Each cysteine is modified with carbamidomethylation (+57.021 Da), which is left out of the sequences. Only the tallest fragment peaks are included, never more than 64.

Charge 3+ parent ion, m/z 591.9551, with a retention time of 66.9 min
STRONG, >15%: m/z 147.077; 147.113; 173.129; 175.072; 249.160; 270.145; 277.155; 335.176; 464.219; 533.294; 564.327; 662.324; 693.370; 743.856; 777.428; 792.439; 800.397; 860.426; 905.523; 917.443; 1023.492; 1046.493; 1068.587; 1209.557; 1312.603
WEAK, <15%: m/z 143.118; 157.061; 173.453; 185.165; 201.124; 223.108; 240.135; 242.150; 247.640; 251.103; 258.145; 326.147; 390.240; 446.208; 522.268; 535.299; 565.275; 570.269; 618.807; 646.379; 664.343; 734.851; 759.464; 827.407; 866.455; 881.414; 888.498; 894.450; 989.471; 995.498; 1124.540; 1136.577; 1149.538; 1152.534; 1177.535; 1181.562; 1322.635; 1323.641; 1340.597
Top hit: SSIYSYRGPGLEEGMK - 0.99
Mods: none
Chemical formula: C77H120N20O26S
Precursor mass error: +1.8 ppm
From protein: 2-dehydro-3-deoxyphosphooctonate aldolase (kdsA, Q8RE91)
Precursor neutral mass: 1772.843 Da
Annotation: 743.856 = y13²⁺ | 662.324 = y12²⁺ | 147.113 = y1 | 335.176 = y3 | 270.145 = b3-H2O | 147.077 = a2 | 464.219 = y4 | 800.397 = y14²⁺ | 860.426 = y8 | 175.072 = b2 | 917.443 = y9 | 618.807 = y11²⁺ | 446.208 = y4-H2O | 734.851 = y13-H2O²⁺ | 570.269 = int YSYR | 1323.641 = y12 | 157.061 = b2-H2O
Apparently also in the isolation window: IYLVENFRK (2+, m/z 591.34): 277.155 = b2 | 390.240 = b3 | 564.327 = y4 | 693.370 = y5 | 792.439 = y6 | 905.523 = y7 | 1068.587 = y8

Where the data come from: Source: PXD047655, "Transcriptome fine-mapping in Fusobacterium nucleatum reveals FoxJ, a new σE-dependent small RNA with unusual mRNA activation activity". The sample is from Fusobacterium nucleatum subsp. nucleatum ATCC 23726. Sample conditions: strain: ATCC 23726; material: cells; genome: NZ_CP028109.1. The proteins were cleaved with trypsin. Instrument: Orbitrap Fusion, HCD.